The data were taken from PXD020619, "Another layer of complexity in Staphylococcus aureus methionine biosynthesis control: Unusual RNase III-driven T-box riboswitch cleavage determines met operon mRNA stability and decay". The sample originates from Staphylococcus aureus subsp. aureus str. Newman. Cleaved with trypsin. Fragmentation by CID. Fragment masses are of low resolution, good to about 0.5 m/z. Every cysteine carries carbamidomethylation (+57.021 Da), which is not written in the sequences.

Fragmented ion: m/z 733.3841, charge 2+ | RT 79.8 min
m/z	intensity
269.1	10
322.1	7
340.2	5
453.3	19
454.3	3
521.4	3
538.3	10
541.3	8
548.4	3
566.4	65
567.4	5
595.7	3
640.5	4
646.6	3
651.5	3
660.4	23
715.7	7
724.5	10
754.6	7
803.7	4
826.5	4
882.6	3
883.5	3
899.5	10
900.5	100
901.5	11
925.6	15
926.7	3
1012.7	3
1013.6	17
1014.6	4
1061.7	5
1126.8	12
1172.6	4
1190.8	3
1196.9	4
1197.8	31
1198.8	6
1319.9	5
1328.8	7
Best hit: HMALLPYVK(+8)EEQ (0.99)
Calculated mass: 1464.7526 Da; Share of listed intensity explained: 89%; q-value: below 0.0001; Protein: Small ribosomal subunit protein bS18 (rpsR, A6QE49); Protein positions: 69-80; Order not shown by the fragments: P6-Y7
Interpreted peaks:
269.1 b2
322.1 b3-H2O
340.2 b3
453.3 b4
454.3 b4+i
538.3 a5
541.3 y4
548.4 b5-H2O
566.4 b5
567.4 b5+i
640.5 y5
660.4 b11(2+)
724.5 prec-H2O(2+)
826.5 b7
882.6 y7-H2O
900.5 y7
901.5 y7+i
925.6 b8
926.7 b8+i
1013.6 y8
1014.6 y8+i
1061.7 b9
1126.8 y9
1172.6 b10-H2O
1190.8 b10
1197.8 y10
1198.8 y10+i
1319.9 b11
1328.8 y11